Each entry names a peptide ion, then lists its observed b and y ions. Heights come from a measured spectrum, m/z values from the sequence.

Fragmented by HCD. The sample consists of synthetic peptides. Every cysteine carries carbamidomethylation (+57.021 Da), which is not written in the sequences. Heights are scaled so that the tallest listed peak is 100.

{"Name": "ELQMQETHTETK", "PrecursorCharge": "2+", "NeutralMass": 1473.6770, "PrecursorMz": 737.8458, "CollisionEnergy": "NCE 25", "m_z": [248.160,616.782,1104.499,371.193,845.400,1227.531,478.251,716.357,973.458,1232.558,615.310,552.753,147.113,997.441,673.324], "rel_int": [100,91,86,64,62,59,50,47,44,36,35,30,26,24,21], "ann": ["y2","y10++","y9","b3","y7","b10","y4","y6","y8","y10","y5","y9++","y1","b8","y11++"]}

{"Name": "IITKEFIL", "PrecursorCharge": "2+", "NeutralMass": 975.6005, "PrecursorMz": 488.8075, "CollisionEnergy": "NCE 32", "m_z": [732.429,750.440,132.102,227.175,585.361,863.524,845.513,245.186,649.392,328.223], "rel_int": [100,90,74,51,25,23,22,18,13,8], "ann": ["b6","y6","y1","b2","b5","y7","b7","y2","y5","b3"]}

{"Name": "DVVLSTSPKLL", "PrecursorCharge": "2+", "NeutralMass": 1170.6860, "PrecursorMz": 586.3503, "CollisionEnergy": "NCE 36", "m_z": [215.103,470.334,314.171,745.445,858.529,557.366,957.598,658.413,373.281,427.255,132.102,245.186,514.287], "rel_int": [100,45,40,31,25,11,9,7,6,5,4,4,1], "ann": ["b2","y4","b3","y7","y8","y5","y9","y6","y3","b4","y1","y2","b5"]}

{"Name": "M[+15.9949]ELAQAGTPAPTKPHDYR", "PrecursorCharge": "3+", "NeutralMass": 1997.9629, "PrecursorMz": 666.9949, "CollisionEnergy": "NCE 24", "m_z": [805.408,861.950,769.889,705.860,390.169,670.341,338.182,277.085,591.307,461.206,687.321,507.262,831.401,926.471,1013.516,641.831,1181.606,589.265], "rel_int": [100,72,68,60,53,51,43,36,28,21,15,13,13,9,9,8,8,6], "ann": ["y15++","y16++","y14++","y13++","b3","y12++","y2","b2","y10++","b4","y5","y8++","b16++","y17++","y8","y11++","y10","b5"]}

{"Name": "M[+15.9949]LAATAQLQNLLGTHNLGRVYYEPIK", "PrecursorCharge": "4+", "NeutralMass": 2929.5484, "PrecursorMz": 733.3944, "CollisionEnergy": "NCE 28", "m_z": [823.936,880.478,994.042,261.127,332.164,1058.071,1114.613,937.020,147.113,357.250,703.344,867.138,809.776,843.459,795.425,403.201,504.249,744.902,890.817,1178.642,575.286,587.321,743.411,786.097,816.428,944.487,705.716,812.419,911.487,928.512,1171.614,1214.161,1264.685], "rel_int": [100,90,77,63,50,50,37,30,27,27,27,23,20,20,17,13,13,13,13,13,10,10,10,10,10,10,7,7,7,7,7,7,7], "ann": ["y14++","y15++","y17++","b2","b3","y18++","y19++","y16++","y1","y3","b7","y23+++","y21+++","y22+++","y13++","b4","b5","y12++","y24+++","y20++","b6","y15+++","y19+++","y20+++","b8","b9","y18+++","y6","y7","y25+++","b11","y21++","y22++"]}

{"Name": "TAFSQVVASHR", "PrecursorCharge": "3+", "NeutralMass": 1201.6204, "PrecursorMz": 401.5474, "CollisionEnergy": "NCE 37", "m_z": [175.119,470.247,569.315,668.384,399.210,173.092,883.474,312.178,320.160,796.442,407.193,235.627,535.251], "rel_int": [100,69,69,33,25,23,12,10,7,6,4,3,2], "ann": ["y1","y4","y5","y6","y3","b2","y8","y2","b3","y7","b4","y4++","b5"]}

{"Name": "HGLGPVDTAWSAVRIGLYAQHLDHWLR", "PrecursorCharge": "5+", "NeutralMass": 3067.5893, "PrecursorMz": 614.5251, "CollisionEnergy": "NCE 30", "m_z": [741.064,679.038,365.193,561.314,676.341,764.743,611.341,848.426,650.027,726.368,836.768,839.452,798.426,231.627,488.759,777.389,976.511,175.119,389.198,626.348,1018.053,281.161,338.674,588.307,195.088,308.172,462.246,474.282,669.839,754.891,809.428,288.203], "rel_int": [100,75,59,28,25,25,24,18,16,16,14,14,13,11,11,9,8,7,7,7,7,5,5,5,4,4,4,4,4,3,3,1], "ann": ["y18+++","y17+++","b4","b6","b7","y19+++","y4","b9","y16+++","y5","y21+++","y6","y20+++","b5++","y7++","b8","y7","y1","b8++","y15+++","y17++","b6++","b7++","y9++","b2","b3","b5","y3","y10++","y12++","b16++","y2"]}

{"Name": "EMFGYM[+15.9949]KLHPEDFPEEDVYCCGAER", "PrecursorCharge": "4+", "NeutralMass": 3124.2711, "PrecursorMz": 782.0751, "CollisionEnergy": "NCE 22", "m_z": [1056.440,915.345,752.281,1105.974,458.176,592.251,934.405,821.357,432.220,376.644,704.629,998.926,1187.506,999.417,175.119,296.629,507.710,666.287,737.652,1014.413,1129.440,304.162,375.199,1153.517,261.090,792.006,869.884,1267.521,629.745,1258.483], "rel_int": [100,70,61,56,39,34,27,22,16,15,12,11,10,9,4,4,4,4,4,4,4,3,3,3,2,2,2,2,1,1], "ann": ["b17++","y7","y6","b18++","y7++","y5","b15++","b13++","y4","y6++","b17+++","b16++","b19++","y24+++","y1","y5++","y8++","b16+++","b18+++","y8","y9","y2","y3","b9","b2","b19+++","b14++","b20++","y10++","y10"]}

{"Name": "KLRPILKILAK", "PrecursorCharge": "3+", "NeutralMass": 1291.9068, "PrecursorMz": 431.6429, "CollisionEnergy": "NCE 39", "m_z": [721.508,147.113,218.150,331.234,608.424,444.318,849.603,242.186,398.287,572.413,481.847,582.913,425.305,361.258,495.340,685.497,304.716,526.371,895.634], "rel_int": [100,92,78,43,30,27,24,19,19,16,14,14,11,5,5,5,3,3,3], "ann": ["b6","y1","y2","y3","b5","y4","b7","b2","b3","y5","b8++","y10++","b7++","b6++","b4","y6","b5++","y9++","y8"]}

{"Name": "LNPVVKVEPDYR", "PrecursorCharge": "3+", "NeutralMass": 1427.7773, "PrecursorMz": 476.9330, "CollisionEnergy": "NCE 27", "m_z": [601.332,338.182,228.134,503.272,550.262,778.373,552.806,679.305,906.468,658.354,1005.536,275.635,453.738], "rel_int": [100,32,22,15,12,12,7,7,7,6,5,4,4], "ann": ["y10++","y2","b2","y8++","y4","y6","y9++","y5","y7","y11++","y8","y4++","y7++"]}

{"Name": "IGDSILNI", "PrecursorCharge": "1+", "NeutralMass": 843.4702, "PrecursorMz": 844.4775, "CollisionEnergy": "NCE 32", "m_z": [373.172,486.256,286.140,246.145,599.340,713.383,359.229,171.113,731.393], "rel_int": [100,67,42,19,15,13,11,6,3], "ann": ["b4","b5","b3","y2","b6","b7","y3","b2","y7"]}

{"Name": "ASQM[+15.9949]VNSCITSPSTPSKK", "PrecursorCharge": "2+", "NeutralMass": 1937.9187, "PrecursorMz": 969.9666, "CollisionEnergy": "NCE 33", "m_z": [744.425,459.293,932.505,1406.694,434.170,831.457,1292.651,1205.620,1045.589,533.239,826.903,1505.763,287.135,560.340,703.851,362.240], "rel_int": [100,97,62,60,50,48,45,27,24,18,16,15,10,8,6,5], "ann": ["y7","y4","y9","y13","b4","y8","y12","y11","y10","b5","y15++","y14","b3","y5","y13++","y3"]}